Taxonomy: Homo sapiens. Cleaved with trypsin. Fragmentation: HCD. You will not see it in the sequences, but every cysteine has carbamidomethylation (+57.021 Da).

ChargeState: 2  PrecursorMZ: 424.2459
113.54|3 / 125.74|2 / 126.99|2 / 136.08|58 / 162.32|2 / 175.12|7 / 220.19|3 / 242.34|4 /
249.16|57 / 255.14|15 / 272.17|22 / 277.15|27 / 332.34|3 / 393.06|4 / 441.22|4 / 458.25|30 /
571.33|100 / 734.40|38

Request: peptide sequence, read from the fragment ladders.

Precursor at m/z 424.2459 and 2+, hence neutral mass 846.477 Da.

y series, read from the C-terminus, beginning at water plus a proton (19.018):
y1 175.12: +156.10 = R
y2 272.17: +97.05 = P
y3 458.25: +186.08 = W
y4 571.33: +113.08 = L/I
y5 734.40: +163.07 = Y
The last y ion falls 113.08 short of MH+, which corresponds to L/I

It matches LYLWPR, which is 846.475 Da by calculation. Caveat: nothing in these steps tells L from I.

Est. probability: 99%
Peaks accounted for:
175.12	y1
272.17	y2
458.25	y3
571.33	y4
734.40	y5
277.15	b2
255.14	y2-NH3
441.22	y3-NH3
249.16	a2
136.08	imm. Y